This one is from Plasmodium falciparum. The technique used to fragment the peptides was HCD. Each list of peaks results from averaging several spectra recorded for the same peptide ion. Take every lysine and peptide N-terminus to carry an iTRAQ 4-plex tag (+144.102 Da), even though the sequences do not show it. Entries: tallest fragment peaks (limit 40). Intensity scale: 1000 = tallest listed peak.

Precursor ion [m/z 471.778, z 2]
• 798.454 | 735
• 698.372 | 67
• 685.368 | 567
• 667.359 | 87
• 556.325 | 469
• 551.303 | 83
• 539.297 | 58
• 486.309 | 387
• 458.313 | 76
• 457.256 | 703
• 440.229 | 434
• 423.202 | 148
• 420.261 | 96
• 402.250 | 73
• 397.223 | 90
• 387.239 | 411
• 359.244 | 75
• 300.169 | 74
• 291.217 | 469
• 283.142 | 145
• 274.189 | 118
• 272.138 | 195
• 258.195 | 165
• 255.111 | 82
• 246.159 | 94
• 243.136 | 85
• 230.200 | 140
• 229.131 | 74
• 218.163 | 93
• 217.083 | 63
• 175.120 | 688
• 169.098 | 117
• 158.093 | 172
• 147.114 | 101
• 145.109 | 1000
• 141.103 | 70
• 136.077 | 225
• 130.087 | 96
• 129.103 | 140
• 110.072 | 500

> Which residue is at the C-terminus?
Arginine (R)

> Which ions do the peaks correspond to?
- int PA-CO, 141.103
- intact tag, 145.109
- y1-NH3, 158.093
- int PA, 169.098
- y1, 175.120
- y4++, 229.131
- a1, 230.200
- b1, 258.195
- y2-NH3, 272.138
- int PAN, 283.142
- a2, 359.244
- b2, 387.239
- y4-NH3, 440.229
- y4, 457.256
- a3, 458.313
- b3, 486.309
- y5-NH3, 539.297
- y5, 556.325
- y6-H2O, 667.359
- y6, 685.368

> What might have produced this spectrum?
IEVPANR
ID confidence: 98%
Also possible: none close

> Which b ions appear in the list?
b1, b2 and b3.

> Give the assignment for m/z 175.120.
Peak at m/z 175.120, assigned y1: the last residue (R), charge 1+.

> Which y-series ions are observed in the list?
y1, y4, y5 and y6.